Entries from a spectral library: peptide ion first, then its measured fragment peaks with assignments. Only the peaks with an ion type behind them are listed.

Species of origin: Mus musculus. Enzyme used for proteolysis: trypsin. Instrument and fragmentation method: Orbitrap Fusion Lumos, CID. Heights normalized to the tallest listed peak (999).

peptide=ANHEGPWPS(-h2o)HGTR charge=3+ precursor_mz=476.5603
235.6283 168 y4(2+)
318.6657 343 y6(2+)
333.1907 109 y3
396.6757 189 b7(2+)
414.8656 305 y11(3+)
445.2032 411 b8(2+)
452.1911 138 b4
470.2480 234 y4
470.5556 373 precursor-18(3+)
470.8840 439 precursor-17(3+)
471.2187 457 precursor-17(3+) M+1
488.7446 262 y9(2+)
539.2711 999 y5
553.2645 127 y10(2+)
621.7941 152 y11(2+)
636.3235 418 y6
792.3461 419 b7
Confidence in the match: 90%

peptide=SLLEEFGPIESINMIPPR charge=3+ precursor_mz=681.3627
351.2151 21 y3-18
369.2260 999 y3
443.2511 39 b4
482.3102 149 y4
572.2954 57 b5
613.3522 46 y5
633.8507 16 y11(2+)
662.3617 90 y12(2+)
701.3572 16 b6-18
710.3620 121 y6-17
719.3642 117 b6
727.3950 209 y6
735.8942 63 y13(2+)
776.3851 35 b7
800.4147 24 y14(2+)
800.9202 30 y14(2+) M+1
864.9385 39 y15(2+)
921.4782 27 y16(2+)
921.9794 35 y16(2+) M+1
986.5215 41 b9
1115.5677 31 b10
1184.5848 25 b11-18
1202.5929 19 b11
1315.6824 26 b12
1429.7272 26 b13
1560.7667 70 b14
Confidence in the match: 99%